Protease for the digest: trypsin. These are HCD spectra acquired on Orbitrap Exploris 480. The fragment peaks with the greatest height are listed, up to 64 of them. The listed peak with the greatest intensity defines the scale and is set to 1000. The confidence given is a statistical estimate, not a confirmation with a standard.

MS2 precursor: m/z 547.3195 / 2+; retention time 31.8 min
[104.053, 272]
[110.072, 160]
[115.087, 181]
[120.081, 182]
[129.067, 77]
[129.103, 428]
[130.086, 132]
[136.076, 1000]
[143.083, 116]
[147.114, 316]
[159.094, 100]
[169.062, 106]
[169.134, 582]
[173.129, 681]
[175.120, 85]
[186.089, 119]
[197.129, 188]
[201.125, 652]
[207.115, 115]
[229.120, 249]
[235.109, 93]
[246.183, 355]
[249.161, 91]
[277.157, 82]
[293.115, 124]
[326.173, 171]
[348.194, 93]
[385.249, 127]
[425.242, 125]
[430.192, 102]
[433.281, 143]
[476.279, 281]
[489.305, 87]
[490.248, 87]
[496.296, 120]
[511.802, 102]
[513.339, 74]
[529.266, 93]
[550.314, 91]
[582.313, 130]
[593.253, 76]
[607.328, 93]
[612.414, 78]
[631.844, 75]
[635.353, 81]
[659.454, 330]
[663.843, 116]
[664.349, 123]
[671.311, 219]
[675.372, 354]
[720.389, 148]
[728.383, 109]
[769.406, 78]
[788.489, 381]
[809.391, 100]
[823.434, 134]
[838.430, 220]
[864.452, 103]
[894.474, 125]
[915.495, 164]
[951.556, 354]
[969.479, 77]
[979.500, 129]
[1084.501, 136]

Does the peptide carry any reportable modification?
No modification to report.

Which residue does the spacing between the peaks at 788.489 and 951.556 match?
The gap comes to 163.067. The residue that fits is tyrosine (Y), residue mass 163.063.

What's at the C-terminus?
Lysine, written K.

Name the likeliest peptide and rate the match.
1. AAYELLTGKK, probability 99%

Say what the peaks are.
a2	115.087
y1-H2O	129.103
y1-NH3	130.086
immonium Y	136.076
b2	143.083
y1	147.114
internal LLTG	385.249
y4	433.281
y8++	476.279
y9++	511.802
y6	659.454
y7	788.489
y8	951.556

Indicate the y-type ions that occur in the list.
y1, y4, y6, y7, y8 and y9.

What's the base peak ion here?
The peak at m/z 136.076 is assigned to immonium Y, which represents the immonium ion of tyrosine.